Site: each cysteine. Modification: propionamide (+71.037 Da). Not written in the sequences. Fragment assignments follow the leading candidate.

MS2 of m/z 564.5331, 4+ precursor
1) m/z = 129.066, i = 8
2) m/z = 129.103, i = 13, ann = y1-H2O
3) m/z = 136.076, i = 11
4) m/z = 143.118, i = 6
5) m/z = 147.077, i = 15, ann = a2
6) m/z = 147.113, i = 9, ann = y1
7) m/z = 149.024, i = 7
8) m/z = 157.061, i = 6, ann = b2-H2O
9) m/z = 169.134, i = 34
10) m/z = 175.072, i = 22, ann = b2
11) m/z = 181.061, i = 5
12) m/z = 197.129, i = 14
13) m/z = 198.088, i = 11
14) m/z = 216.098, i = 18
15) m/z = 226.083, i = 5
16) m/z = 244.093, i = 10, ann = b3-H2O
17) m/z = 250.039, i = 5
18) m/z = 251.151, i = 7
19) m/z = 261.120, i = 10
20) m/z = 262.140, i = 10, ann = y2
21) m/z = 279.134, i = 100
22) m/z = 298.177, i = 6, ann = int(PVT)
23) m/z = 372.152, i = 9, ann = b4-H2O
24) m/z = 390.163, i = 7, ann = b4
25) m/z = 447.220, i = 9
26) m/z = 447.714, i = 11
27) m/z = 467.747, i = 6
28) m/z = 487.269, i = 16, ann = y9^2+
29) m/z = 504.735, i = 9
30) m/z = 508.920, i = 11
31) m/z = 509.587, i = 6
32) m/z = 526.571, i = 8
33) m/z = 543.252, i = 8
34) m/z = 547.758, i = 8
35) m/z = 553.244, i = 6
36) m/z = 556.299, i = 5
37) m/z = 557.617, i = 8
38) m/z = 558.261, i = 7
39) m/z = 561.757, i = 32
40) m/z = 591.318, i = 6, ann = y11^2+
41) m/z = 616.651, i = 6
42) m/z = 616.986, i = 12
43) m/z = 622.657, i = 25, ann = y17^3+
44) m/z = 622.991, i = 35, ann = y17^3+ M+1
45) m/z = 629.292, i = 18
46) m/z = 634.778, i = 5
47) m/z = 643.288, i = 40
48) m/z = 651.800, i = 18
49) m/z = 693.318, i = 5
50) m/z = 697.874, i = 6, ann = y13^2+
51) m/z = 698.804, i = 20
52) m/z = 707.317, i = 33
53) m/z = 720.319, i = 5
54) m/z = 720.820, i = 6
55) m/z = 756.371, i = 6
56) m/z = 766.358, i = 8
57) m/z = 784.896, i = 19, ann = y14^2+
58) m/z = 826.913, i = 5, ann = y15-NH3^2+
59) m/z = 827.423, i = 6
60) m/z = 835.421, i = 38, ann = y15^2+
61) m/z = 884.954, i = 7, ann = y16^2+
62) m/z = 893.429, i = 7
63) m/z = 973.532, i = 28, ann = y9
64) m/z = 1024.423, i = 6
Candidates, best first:
* SSSQPVTCNVAHPATNTKVDK - 99%
Calculated mass: 2254.1012 Da; Matched intensity: 34%; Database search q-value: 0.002; Cleavage: one end was not made by the enzyme

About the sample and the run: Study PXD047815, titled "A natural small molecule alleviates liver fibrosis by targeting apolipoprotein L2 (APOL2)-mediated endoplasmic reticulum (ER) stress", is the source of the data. Sample origin: Homo sapiens. Sample details: strain: LX-2; material: cell lysate; treatment: TGF-β1. The proteins underwent trypsin digestion. Instrument = Q Exactive; fragmentation = HCD.